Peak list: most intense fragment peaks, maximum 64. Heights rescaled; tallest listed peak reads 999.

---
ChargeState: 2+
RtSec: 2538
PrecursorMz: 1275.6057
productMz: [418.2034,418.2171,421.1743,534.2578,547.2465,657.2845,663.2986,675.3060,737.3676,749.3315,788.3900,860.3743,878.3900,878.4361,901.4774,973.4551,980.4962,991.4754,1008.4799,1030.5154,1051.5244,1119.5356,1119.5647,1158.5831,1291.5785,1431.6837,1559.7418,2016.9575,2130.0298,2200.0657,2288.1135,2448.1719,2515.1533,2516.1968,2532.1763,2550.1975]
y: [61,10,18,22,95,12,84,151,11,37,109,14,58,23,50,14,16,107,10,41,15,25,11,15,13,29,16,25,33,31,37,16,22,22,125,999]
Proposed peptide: DFSALESQLQD(+57.02)TQELLQEENR
Posterior probability: 0.90
Calculated monoisotopic mass: 2549.1882 Da
Matched intensity: 85%
Identified fragments: y3 = 418.2034, b4 = 421.1743, b5 = 534.2578, y4 = 547.2465, y5-H2O = 657.2845, b6 = 663.2986, y5 = 675.3060, y6 = 788.3900, b8-H2O = 860.3743, b8 = 878.3900, y7 = 901.4774, b9-H2O = 973.4551, b9 = 991.4754, y8 = 1030.5154, b10 = 1119.5356, y9 = 1158.5831, b11 = 1291.5785, y11 = 1431.6837, y12 = 1559.7418, y16 = 2016.9575, y17 = 2130.0298, y19 = 2288.1135, parent = 2550.1975

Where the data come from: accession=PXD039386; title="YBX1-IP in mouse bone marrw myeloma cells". Source organism: Mus musculus. Conditions of this sample: material: bone marrow myeloma cells; treatment: immunoprecipitation with anti-YBX1 antibody; extract: YBX1 immunoprecipitate, in-gel trypsin digest. The digestion used trypsin. MS2 spectra: CID, acquired on Q Exactive HF.